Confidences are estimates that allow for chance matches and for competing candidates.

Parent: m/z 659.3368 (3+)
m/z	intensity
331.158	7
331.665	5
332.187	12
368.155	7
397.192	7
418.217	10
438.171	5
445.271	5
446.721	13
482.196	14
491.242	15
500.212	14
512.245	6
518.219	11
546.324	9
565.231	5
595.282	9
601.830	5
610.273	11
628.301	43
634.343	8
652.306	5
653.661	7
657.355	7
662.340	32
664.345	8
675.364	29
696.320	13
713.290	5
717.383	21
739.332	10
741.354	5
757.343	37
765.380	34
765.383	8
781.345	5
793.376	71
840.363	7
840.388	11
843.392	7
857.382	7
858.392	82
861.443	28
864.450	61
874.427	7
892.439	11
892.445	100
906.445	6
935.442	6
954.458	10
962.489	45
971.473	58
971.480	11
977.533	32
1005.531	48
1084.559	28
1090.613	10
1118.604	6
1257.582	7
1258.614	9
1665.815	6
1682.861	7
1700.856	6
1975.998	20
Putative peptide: FNRPFMVIITEHNTEK [99%]
Modifications: none
Elemental formula: C89H138N24O25S
Theoretical neutral mass: 1974.9986 Da
Matched intensity: 62%
Cleavages seen: 10 of 15
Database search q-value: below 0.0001
Measured neutral mass: 1974.989 Da
Stretches of unproven order: F1-R3, P4-F5, N13-T14, E15-K16
Fragment matches:
331.158	7	none
331.665	5	none
332.187	12	none
368.155	7	TEH internal
397.192	7	b6++
418.217	10	b3
438.171	5	none
445.271	5	none
446.721	13	b7++
482.196	14	TEHN internal
491.242	15	y4
500.212	14	none
512.245	6	none
518.219	11	none
546.324	9	none
565.231	5	none
595.282	9	none
601.830	5	none
610.273	11	none
628.301	43	y5
634.343	8	a5
652.306	5	none
653.661	7	parent-NH3+++
657.355	7	none
662.340	32	b5
664.345	8	none
675.364	29	none
696.320	13	none
713.290	5	none
717.383	21	none
739.332	10	y6-H2O
741.354	5	none
757.343	37	y6
765.380	34	none
765.383	8	a6
781.345	5	none
793.376	71	b6
840.363	7	none
840.388	11	y7-H2O
843.392	7	none
857.382	7	none
858.392	82	y7
861.443	28	none
864.450	61	a7
874.427	7	b7-H2O
892.439	11	none
892.445	100	b7
906.445	6	b15-H2O++
935.442	6	none
954.458	10	y8-NH3
962.489	45	none
971.473	58	none
971.480	11	y8
977.533	32	a8
1005.531	48	b8
1084.559	28	y9
1090.613	10	a9
1118.604	6	b9
1257.582	7	none
1258.614	9	none
1665.815	6	none
1682.861	7	none
1700.856	6	b14
1975.998	20	parent

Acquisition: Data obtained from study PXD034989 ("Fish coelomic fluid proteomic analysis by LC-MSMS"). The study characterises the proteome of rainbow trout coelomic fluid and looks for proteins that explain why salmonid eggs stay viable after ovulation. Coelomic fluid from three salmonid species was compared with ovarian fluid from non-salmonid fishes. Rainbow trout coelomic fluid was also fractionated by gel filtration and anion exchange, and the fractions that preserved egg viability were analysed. The protease here was trypsin. The measurements were made on timsTOF Pro.